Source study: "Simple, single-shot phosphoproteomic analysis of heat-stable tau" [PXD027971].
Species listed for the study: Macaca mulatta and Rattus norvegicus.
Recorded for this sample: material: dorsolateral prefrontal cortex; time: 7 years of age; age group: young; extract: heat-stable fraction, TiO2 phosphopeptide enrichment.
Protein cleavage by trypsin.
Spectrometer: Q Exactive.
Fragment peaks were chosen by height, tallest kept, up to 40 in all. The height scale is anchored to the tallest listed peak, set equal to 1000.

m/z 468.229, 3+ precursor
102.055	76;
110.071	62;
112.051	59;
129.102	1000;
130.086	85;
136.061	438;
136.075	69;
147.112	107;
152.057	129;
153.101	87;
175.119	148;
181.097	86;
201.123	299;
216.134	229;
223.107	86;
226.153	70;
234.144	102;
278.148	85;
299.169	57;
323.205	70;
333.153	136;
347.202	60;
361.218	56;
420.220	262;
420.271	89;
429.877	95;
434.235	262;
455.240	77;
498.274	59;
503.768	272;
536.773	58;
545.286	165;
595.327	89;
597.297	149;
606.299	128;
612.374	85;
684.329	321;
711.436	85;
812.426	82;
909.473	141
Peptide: SKT[Phospho]PPKSYSTAR
Est. probability: 0.99
Calculated monoisotopic mass: 1401.6653 Da; Bond coverage: 9 of 11; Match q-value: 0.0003; Precursor neutral mass: 1401.665 Da
Annotated peaks: 684.329 y6, 503.768 y9^2+, 434.235 y4, 216.134 b2, 545.286 y10-98^2+, 597.297 y5, 175.119 y1, 909.473 y8, 812.426 y7, 455.240 y8^2+, 323.205 int(PPK), 136.075 imm Y, 347.202 y3, 299.169 b3-98